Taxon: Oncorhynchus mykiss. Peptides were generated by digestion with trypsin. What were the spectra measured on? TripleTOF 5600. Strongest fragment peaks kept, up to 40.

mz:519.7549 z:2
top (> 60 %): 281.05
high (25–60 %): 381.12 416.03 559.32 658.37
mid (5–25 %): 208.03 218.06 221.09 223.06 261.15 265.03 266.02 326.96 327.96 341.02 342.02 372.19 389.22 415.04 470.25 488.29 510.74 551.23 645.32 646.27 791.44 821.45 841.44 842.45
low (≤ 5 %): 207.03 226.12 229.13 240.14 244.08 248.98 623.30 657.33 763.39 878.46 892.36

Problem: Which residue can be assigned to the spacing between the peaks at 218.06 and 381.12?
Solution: The residue mass of tyrosine (Y) is 163.06, which matches the gap of 163.06.

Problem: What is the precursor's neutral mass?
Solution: First m/z − 1.00728, then × 2: 1037.495 Da.

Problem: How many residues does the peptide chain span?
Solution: It contains 9 residues.

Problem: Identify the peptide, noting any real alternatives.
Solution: C[Carbamidomethyl]GYVAVQNK
Assignment confidence: almost certain

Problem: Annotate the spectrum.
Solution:
218.06: b2
261.15: y2
372.19: y3-NH3
381.12: b3
389.22: y3
488.29: y4
551.23: b5
559.32: y5
821.45: y7
878.46: y8

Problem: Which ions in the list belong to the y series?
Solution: y2, y3, y4, y5, y7 and y8.

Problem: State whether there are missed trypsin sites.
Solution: No site was missed.

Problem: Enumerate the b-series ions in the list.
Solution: b2, b3 and b5.

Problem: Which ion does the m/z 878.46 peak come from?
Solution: The signal at m/z 878.46 corresponds to y8, namely the last 8 residues (GYVAVQNK), charge 1+.